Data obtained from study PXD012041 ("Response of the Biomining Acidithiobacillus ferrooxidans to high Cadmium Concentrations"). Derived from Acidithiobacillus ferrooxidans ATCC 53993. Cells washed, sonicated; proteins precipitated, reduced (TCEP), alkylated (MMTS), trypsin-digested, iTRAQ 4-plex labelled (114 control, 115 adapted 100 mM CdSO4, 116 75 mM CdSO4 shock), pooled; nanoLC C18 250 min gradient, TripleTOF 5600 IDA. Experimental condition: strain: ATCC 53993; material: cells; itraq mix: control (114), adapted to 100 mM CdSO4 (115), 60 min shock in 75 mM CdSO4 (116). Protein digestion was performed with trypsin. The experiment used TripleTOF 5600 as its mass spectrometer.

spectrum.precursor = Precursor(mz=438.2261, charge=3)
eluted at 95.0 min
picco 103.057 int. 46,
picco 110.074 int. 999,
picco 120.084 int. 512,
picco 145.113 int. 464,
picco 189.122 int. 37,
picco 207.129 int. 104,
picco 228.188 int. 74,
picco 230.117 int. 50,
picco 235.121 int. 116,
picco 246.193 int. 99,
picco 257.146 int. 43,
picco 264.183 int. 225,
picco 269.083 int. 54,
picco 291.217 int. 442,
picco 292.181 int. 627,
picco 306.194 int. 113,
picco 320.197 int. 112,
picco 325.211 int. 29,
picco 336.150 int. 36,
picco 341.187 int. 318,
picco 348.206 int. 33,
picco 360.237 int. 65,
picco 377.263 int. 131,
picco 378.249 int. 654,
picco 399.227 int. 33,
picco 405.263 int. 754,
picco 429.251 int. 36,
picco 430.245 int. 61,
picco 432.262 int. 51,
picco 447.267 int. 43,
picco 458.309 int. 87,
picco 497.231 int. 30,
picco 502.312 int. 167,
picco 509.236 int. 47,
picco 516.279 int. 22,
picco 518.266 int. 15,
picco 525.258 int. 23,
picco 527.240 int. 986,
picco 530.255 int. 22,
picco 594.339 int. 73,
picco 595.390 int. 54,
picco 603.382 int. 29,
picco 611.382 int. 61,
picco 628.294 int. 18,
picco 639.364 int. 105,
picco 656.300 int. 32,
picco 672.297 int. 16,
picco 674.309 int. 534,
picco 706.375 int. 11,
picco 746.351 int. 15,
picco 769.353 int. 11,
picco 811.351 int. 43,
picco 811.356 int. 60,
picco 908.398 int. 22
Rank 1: [iTRAQ4plex]-FLPHFC[Methylthio]SK[iTRAQ4plex] (99%)
Theoretical neutral mass: 1311.6712 Da
Mass error: -11.2 ppm
Bonds covered: 7 of 7
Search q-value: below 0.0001
Order taken from the database: none
Fragment matches: 527.240 is y3, 405.263 is b2, 378.249 is y2, 292.181 is b1, 674.309 is y4, 291.217 is y1, 264.183 is a1, 502.312 is b3, 377.263 is a2, 639.364 is b4, 360.237 is y2-H2O, 811.356 is y5, 509.236 is y3-H2O, 656.300 is y4-H2O